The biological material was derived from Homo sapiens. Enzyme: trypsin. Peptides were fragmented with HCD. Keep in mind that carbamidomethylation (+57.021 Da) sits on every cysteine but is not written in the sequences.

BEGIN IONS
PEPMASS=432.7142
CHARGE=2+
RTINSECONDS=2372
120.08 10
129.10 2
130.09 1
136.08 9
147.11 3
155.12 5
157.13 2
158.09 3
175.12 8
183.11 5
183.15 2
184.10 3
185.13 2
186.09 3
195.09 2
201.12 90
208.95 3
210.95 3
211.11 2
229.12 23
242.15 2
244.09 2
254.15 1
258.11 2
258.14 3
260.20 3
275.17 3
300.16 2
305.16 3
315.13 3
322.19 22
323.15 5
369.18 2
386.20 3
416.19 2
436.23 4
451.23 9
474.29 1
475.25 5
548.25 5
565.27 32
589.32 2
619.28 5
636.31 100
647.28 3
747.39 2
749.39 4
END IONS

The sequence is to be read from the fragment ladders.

In neutral form, the 2+ precursor at m/z 432.7142 has a mass of 863.414 Da.

y series, read from the C-terminus, beginning at water plus a proton (19.018):
y1 175.12: +156.10 = R
y2 322.19: +147.07 = F
y3 451.23: +129.04 = E
y4 565.27: +114.04 = N
y5 636.31: +71.04 = A
y6 749.39: +113.08 = L/I
The last y ion falls 115.03 short of MH+, which corresponds to a gap consistent with D

Beginning at a proton (1.007), read the b ions from the N-terminus:
b2 229.12: +228.11 = a mass that would fit D + L/I, or E + V, or M + P
b3 300.16: +71.04 = A

Reading, N- to C-terminus: [gap 115.03]LANEFR (unresolved stretches are given as masses). Read L as L or I.

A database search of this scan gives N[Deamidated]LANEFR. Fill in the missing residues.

- N[Deamidated]: calculated 115.027, observed 115.03
Peptide mass: 863.414 Da (calculated).

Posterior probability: 99%
Fragment matches: 175.12 is y1, 322.19 is y2, 451.23 is y3, 565.27 is y4, 636.31 is y5, 749.39 is y6, 229.12 is b2, 300.16 is b3, 158.09 is y1-17, 305.16 is y2-17, 548.25 is y4-17, 619.28 is y5-17, 211.11 is b2-18, 201.12 is a2, 157.13 is internal LA-28, 185.13 is internal LA, 186.09 is internal AN, 244.09 is internal NE, 315.13 is internal ANE, 120.08 is imm F